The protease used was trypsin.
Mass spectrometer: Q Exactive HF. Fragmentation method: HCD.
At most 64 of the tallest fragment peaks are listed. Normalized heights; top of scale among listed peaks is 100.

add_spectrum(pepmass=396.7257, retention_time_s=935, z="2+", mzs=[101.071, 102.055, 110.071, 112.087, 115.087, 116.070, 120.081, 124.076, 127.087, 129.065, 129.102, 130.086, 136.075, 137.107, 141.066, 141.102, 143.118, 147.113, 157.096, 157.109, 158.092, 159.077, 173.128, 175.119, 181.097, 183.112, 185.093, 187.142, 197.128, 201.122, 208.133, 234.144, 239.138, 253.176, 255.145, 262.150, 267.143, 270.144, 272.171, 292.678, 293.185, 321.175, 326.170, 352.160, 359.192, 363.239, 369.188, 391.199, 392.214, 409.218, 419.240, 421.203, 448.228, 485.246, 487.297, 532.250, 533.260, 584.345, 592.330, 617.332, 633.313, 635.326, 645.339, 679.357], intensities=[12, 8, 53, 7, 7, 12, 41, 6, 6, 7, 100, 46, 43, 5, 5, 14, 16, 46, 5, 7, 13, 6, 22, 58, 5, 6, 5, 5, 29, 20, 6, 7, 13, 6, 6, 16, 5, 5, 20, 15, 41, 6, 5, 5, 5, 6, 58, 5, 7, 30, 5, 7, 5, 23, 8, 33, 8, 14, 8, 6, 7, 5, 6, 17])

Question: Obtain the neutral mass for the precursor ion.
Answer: Result 791.437 Da; calc: (m/z − 1.00728) × 2.

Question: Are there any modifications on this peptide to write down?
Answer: No modifications to list.

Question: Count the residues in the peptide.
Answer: A total of 8 residues.

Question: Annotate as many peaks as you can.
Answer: 129.102: y1-H2O | 130.086: y1-NH3 | 147.113: y1 | 173.128: a2 | 183.112: b2-H2O | 201.122: b2 | 234.144: y2 | 270.144: b3-H2O | 321.175: y3 | 392.214: y4 | 592.330: y6 | 679.357: y7

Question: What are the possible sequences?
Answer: LSSLASSK (confident)

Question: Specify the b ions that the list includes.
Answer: b2.

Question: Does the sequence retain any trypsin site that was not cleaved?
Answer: There are none.

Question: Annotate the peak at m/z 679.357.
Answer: Ion: y7. m/z: 679.357. Corresponds to the last 7 residues (SSLASSK), charge 1+.

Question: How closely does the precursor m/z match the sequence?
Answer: Referenced to the computed m/z of 396.7267, the error is -2.6 ppm.